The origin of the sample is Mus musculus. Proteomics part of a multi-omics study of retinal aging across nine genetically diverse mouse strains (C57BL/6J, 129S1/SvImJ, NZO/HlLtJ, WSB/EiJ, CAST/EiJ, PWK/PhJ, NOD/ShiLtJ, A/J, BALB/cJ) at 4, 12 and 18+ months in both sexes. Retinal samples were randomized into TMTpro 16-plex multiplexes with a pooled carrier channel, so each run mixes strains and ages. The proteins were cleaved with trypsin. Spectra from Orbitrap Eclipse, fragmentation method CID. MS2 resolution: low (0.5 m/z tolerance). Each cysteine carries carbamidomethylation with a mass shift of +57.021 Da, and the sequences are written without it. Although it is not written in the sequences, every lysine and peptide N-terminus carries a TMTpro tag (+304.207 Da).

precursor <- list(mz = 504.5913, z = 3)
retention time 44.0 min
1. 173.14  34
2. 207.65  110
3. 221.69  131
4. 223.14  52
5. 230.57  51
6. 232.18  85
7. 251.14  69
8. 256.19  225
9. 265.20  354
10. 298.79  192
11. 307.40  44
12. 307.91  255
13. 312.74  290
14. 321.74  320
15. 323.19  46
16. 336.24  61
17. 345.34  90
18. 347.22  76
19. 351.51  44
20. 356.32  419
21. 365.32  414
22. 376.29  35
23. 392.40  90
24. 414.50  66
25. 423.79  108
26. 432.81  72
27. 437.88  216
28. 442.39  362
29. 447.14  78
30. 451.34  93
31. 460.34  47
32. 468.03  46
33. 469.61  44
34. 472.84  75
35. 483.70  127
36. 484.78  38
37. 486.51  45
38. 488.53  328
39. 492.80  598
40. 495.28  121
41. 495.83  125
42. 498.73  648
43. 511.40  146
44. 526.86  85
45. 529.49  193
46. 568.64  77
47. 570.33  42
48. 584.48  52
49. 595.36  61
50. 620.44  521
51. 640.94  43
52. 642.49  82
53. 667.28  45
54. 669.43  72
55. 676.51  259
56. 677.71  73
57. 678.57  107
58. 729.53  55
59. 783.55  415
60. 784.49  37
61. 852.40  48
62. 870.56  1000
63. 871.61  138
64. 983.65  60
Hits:
- HSLSYDCIGR, probability 95%
Precursor error: -0.2 ppm | Intensity explained: 56% | Backbone bonds with an ion: 8 of 9 | Protein: Hydroxymethylglutaryl-CoA synthase, cytoplasmic (Hmgcs1, Q8JZK9) | Species: Mus musculus | Measured neutral mass: 1510.752 Da | Order taken from the database: D6-C7
Peak labels: 232.18: y(2); 345.34: y(3); 620.44: y(5); 783.55: y(6); 392.40: y(6)^2; 870.56: y(7); 983.65: y(8); 442.39: b(1); 221.69: b(1)^2; 529.49: b(2); 265.20: b(2)^2; 642.49: b(3); 321.74: b(3)^2; 729.53: b(4); 365.32: b(4)^2; 447.14: b(5)^2; 584.48: b(7)^2; 640.94: b(8)^2; 669.43: b(9)^2; 526.86: y(9)-H2O^2; 511.40: b(2)-H2O; 437.88: b(5)-H2O^2; 414.50: a(1); 498.73: p-H2O^3; 784.49: y(6) M+1; 871.61: y(7) M+1